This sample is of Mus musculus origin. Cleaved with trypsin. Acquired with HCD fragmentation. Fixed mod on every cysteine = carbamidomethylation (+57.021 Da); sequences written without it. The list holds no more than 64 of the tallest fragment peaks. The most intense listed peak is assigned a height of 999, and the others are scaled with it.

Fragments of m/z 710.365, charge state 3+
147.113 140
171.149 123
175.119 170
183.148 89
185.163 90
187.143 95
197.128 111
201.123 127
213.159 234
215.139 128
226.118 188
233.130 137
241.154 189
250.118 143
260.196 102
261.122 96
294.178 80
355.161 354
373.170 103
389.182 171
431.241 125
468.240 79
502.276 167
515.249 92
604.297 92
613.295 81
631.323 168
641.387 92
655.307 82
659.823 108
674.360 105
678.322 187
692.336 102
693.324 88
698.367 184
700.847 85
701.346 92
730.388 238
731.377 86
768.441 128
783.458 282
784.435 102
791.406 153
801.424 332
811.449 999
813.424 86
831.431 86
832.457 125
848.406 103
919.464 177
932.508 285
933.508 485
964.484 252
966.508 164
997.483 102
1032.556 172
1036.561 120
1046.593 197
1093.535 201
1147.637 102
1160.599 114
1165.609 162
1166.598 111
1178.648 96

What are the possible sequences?
VVDRPMLPQEYAVEAHFK
Probability correct: 0.99

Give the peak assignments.
811.449 is b7; 355.161 is PQE internal; 801.424 is y7; 783.458 is a7; 964.484 is y8; 730.388 is y6; 1093.535 is y9; 698.367 is b6; 631.323 is y5; 502.276 is y4; 1165.609 is b10; 147.113 is y1; 431.241 is y3; 171.149 is a2; 1036.561 is b9; 659.823 is y11++; 294.178 is y2

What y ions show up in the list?
y1, y2, y3, y4, y5, y6, y7, y8, y9 and y11.